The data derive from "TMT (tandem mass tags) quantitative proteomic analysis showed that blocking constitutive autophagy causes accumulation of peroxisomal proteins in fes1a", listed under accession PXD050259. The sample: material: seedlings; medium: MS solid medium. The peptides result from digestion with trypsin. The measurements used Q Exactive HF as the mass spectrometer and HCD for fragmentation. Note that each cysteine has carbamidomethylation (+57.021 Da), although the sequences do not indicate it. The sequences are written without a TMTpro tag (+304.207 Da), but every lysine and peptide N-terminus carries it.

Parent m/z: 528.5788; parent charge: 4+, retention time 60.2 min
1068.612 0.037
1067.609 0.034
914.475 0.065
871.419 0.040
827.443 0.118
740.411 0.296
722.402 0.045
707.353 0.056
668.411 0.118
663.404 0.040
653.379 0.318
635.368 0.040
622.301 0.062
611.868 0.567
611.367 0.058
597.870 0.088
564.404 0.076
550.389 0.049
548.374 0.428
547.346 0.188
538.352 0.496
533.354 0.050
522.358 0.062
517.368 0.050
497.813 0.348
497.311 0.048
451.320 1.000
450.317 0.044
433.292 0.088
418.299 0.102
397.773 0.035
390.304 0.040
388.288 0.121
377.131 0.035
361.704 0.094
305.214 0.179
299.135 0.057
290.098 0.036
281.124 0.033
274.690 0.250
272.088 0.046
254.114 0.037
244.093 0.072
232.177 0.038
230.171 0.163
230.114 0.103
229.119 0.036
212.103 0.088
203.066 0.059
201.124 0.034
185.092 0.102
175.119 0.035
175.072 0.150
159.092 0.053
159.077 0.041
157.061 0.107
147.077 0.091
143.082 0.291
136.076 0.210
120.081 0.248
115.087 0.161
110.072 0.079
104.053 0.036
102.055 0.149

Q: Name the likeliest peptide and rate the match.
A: GKAEVELLDPK
Match confidence: 0.99

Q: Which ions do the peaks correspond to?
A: y1 (451.320) | b6 2+ (611.868) | y2 (548.374) | b4 2+ (497.813) | y2 2+ (274.690) | b5 2+ (547.346) | intact tag (305.214) | imm. E (102.055) | b7 2+ (668.411) | b3 2+ (433.292) | y3 (663.404) | b2 2+ (397.773)

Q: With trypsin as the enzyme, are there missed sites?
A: The enzyme failed to cut after K2, giving a count of 1.

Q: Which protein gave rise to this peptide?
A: DNA gyrase subunit A, chloroplastic/mitochondrial (GYRA, Q9CAF6), residues 338 to 348; number of other genes with the same peptide: 1.

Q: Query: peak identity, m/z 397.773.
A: m/z 397.773 is b2 2+: the first 2 residues (GK), charge 2+.

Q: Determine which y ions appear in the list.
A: y1, y2 and y3.